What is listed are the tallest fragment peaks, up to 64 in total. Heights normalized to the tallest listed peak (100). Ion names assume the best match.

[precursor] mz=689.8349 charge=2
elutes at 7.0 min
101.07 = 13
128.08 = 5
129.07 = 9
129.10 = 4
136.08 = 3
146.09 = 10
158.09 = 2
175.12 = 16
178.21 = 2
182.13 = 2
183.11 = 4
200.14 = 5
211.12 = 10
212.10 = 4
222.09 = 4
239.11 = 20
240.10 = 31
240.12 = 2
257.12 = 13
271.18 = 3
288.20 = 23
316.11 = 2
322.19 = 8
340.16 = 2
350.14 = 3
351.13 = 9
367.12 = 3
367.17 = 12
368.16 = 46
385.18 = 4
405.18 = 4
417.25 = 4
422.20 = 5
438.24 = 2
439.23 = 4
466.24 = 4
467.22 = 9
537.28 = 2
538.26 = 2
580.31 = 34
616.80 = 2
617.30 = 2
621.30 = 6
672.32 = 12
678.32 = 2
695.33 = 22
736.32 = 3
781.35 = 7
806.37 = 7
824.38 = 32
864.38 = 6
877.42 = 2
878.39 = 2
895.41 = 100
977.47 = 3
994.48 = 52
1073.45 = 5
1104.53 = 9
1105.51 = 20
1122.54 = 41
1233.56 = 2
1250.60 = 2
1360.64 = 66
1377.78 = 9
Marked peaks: y1 (175.12), y2 (288.20), y3 (417.25), y4 (580.31), y5 (695.33), y6 (824.38), y7 (895.41), y8 (994.48), y9 (1122.54), y10 (1250.60), b2 (257.12), b3 (385.18), y1-NH3 (158.09), y2-NH3 (271.18), y6-H2O (806.37), y7-NH3 (878.39), y9-H2O (1104.53), y9-NH3 (1105.51), y10-H2O++ (616.80), b2-H2O (239.11), b2-NH3 (240.10), b3-H2O (367.17), b3-NH3 (368.16), b4-H2O (466.24), b4-NH3 (467.22), b5-H2O (537.28), b5-NH3 (538.26), b7-H2O (781.35), b9-H2O (1073.45), a1 (101.07), internal AED (316.11), imm. Y (136.08)
Assignment: QQQVAEDYELR
ID confidence: 99%
Modified residues: none
Bond coverage: 10 of 10

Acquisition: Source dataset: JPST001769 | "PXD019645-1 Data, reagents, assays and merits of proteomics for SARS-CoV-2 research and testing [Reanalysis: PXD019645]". The sample was digested using trypsin. Note that the instrument was Orbitrap Fusion Lumos.